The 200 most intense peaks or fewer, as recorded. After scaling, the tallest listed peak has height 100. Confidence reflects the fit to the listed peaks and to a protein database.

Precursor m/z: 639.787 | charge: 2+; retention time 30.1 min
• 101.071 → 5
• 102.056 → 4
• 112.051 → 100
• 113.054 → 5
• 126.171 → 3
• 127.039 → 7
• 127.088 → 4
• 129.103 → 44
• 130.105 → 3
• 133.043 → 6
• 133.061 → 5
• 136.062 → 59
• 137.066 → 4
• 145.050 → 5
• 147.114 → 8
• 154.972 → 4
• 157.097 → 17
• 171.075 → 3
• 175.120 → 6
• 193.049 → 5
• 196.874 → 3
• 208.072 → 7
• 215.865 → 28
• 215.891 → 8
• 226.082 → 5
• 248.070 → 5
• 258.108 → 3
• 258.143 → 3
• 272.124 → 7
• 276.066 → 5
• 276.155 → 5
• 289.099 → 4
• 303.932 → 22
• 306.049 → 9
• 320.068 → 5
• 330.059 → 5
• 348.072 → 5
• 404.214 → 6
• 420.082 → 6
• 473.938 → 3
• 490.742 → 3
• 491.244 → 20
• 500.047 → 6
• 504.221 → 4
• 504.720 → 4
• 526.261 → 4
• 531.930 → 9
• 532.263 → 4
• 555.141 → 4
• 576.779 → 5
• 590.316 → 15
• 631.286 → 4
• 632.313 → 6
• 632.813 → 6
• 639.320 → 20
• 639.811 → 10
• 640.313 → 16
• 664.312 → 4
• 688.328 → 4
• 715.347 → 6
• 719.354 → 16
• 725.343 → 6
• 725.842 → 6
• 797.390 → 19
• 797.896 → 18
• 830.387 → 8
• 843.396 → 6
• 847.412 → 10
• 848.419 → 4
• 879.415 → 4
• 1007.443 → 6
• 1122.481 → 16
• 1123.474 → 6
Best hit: GVDC[Carbamidomethyl]QEVSQEK
Est. probability: 0.99
PTMs: carbamidomethylation on C4
Theoretical neutral mass: 1277.5558 Da
Share of listed intensity explained: 29%
Bonds covered: 9 of 10
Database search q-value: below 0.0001
Protein: Transcriptional regulator ATRX (Atrx, Q61687)
Taxon: Mus musculus
Stretches of unproven order: G1-V2
Peak annotations: {"147.114": "y1", "276.155": "y2", "404.214": "y3", "491.244": "y4", "590.316": "y5", "719.354": "y6", "847.412": "y7", "1007.443": "y8", "504.221": "y8^2", "1122.481": "y9", "157.097": "b2", "272.124": "b3", "258.143": "y2-H2O", "830.387": "y7-NH3", "129.103": "a2", "101.071": "Q immonium", "102.056": "E immonium", "133.043": "C(cam) immonium", "130.105": "a2 M+1", "504.720": "y8^2 M+1", "848.419": "y7 M+1"}

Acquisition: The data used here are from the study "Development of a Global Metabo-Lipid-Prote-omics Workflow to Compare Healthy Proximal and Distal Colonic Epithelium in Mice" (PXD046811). Source species: Mus musculus. Experimental condition: genotype: wild type; health: healthy. The protein sample was treated with trypsin for digestion. MS instrument: Q Exactive HF-X | fragmentation: HCD.